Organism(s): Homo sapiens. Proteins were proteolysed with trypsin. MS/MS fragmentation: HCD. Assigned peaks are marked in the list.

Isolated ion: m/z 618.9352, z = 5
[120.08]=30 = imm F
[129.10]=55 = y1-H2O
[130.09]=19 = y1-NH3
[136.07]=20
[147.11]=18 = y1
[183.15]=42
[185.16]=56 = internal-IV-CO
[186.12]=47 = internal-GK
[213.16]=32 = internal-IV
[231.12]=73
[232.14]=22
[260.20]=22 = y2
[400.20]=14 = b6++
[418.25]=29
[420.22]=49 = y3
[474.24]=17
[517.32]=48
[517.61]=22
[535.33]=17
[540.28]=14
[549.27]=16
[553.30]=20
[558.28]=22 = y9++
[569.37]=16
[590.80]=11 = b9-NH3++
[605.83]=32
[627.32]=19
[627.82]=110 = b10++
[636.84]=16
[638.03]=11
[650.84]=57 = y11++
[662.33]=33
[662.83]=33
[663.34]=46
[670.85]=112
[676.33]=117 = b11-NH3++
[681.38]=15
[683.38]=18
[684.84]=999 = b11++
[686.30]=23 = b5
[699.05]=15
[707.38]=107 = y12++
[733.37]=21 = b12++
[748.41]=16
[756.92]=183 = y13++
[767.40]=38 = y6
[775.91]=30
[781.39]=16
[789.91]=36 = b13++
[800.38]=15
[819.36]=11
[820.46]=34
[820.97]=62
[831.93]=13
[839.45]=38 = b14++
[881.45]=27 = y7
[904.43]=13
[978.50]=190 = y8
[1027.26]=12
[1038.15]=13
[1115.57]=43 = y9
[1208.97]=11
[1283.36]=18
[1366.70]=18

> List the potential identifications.
- [+43.0058]-DRIEEIRLEGNPIVLGKHPNSFIC[+57.0215]LK	99%

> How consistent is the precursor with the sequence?
Calc. m/z 618.9362, error -1.6 ppm.

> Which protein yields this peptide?
Mimecan (OGN, P20774), residues 265 to 290.

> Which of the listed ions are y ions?
y1, y2, y3, y6, y7, y8, y9, y11, y12 and y13.

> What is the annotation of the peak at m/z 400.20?
m/z 400.20 represents b6++, namely the first 6 residues (DRIEEI), charge 2+.